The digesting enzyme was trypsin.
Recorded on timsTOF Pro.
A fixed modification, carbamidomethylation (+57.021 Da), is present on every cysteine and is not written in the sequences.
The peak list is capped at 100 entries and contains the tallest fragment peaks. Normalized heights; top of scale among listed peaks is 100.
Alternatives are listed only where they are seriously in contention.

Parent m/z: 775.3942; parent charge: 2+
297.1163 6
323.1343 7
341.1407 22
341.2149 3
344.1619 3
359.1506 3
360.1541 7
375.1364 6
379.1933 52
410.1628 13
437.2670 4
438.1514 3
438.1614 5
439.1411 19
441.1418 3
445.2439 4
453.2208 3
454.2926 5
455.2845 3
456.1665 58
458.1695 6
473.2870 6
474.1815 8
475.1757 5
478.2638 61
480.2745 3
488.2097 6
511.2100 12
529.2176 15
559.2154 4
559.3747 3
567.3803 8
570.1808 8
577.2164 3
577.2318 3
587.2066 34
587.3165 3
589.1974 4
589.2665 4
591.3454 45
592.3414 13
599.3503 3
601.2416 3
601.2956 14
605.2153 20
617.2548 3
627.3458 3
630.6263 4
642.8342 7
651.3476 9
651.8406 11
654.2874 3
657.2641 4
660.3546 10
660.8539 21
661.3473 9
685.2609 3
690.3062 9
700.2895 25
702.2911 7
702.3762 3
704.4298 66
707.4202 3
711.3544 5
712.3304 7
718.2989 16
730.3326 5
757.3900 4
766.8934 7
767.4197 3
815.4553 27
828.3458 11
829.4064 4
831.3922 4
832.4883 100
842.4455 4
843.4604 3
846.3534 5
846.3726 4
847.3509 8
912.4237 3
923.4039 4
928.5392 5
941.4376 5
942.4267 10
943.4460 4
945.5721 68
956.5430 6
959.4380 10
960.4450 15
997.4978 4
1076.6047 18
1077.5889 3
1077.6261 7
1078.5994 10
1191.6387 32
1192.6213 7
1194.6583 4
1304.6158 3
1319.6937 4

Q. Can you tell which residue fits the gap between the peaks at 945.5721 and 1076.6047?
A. The gap comes to 131.0326. The residue that fits is methionine (M), residue mass 131.0405.

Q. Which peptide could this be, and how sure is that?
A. ETQDMLQLLVMTK [near certain]

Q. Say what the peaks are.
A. 832.4883 = y7, 945.5721 = y8, 704.4298 = y6, 478.2638 = y4, 456.1665 = b4-H2O, 379.1933 = y3, 591.3454 = y5, 587.2066 = b5-H2O, 1191.6387 = y10, 815.4553 = y7-NH3, 700.2895 = b6-H2O, 341.1407 = b3-H2O, 605.2153 = b5, 1076.6047 = y9, 718.2989 = b6, 651.8406 = y11-NH3 2+, 828.3458 = b7-H2O, 660.3546 = y11 2+, 942.4267 = b8-NH3, 959.4380 = b8, 651.3476 = y11-H2O 2+, 690.3062 = a6, 474.1815 = b4, 360.1541 = internal DML, 473.2870 = y8 2+, 488.2097 = internal QDML, 928.5392 = y8-NH3, 941.4376 = b8-H2O, 846.3534 = b7, 445.2439 = internal LVMT, 1319.6937 = y11, 359.1506 = b3, 587.3165 = y10-H2O 2+

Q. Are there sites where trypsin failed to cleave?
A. None.

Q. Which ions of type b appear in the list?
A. b3, b4, b5, b6, b7 and b8.

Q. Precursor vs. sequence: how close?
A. m/z (calc) = 775.4019; error = -9.9 ppm.